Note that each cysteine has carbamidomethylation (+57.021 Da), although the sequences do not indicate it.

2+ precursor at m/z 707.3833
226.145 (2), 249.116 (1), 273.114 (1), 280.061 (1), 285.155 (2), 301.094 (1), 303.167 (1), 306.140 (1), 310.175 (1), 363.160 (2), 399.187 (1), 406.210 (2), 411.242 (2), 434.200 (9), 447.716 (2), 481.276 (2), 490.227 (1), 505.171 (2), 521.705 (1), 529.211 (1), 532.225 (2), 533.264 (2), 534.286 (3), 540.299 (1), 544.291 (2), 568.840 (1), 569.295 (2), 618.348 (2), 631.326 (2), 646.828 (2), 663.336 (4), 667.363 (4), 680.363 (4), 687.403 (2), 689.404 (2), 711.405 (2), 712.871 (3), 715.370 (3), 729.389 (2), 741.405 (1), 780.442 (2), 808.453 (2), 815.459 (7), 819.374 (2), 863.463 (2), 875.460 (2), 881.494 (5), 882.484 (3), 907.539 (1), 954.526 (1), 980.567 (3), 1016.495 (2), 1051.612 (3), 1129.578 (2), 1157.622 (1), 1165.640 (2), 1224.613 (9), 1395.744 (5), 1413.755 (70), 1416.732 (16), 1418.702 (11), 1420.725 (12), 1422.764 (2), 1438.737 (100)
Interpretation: FTNAVTLQQHVR
Assignment confidence: very likely, 90%
Modified residues: none
Chemical formula: C62H100N20O18
Theoretical neutral mass: 1412.7524 Da
Intensity explained: 31%
Bond coverage: 8 of 11
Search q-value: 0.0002
From protein: Sal-like protein 2 (Sall2, Q9QX96)
Location: 698-709
Peak identities: b3 (363.160); a4 (406.210); y3 (411.242); b4 (434.200); b5 (533.264); y5 (667.363); b7-18 (729.389); y6 (780.442); b8 (875.460); y7 (881.494); y8 (980.567); y9 (1051.612); y10 (1165.640); precursor (1413.755)

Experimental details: Sample species: Mus musculus. Protease for the digest: trypsin. MS instrument: timsTOF Pro 2. These are deconvoluted peaks, so an ion of higher charge, the precursor included, can appear at its 1+ m/z.